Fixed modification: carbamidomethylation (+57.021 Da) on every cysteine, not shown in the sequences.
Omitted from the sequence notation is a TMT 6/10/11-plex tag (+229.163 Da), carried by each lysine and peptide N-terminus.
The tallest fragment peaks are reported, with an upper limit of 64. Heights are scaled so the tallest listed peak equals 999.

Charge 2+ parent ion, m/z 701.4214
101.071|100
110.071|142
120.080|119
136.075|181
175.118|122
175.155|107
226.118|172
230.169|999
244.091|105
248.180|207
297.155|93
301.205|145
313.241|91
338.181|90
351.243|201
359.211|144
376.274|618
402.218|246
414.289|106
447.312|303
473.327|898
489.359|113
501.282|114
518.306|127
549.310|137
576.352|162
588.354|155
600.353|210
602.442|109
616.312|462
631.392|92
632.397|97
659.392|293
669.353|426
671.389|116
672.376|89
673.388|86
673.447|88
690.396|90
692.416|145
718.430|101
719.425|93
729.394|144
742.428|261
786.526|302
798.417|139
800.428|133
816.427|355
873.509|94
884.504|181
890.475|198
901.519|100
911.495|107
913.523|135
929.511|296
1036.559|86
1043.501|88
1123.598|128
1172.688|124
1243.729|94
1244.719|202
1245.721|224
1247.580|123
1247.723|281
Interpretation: GDVDLSLPK
P(correct): 0.99
Modified residues: only the fixed ones
Precursor error: +0.1 ppm
Matched intensity: 41%
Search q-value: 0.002
Species: Felis catus
Precursor neutral mass: 1400.828 Da
Stretches of unproven order: G1-D2
Identified fragments:
  230.169 tag ion
  376.274 y1
  402.218 b2
  473.327 y2
  501.282 b3
  616.312 b4
  673.447 y4
  692.416 parent-H2O++
  729.394 b5
  786.526 y5
  798.417 b6-H2O
  816.427 b6
  901.519 a7
  911.495 b7-H2O
  929.511 b7

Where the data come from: This sample is of Felis catus origin. Conditions of this sample: material: kidney cortex. Cleavage enzyme: trypsin. The instrument in this experiment was Orbitrap Fusion Lumos.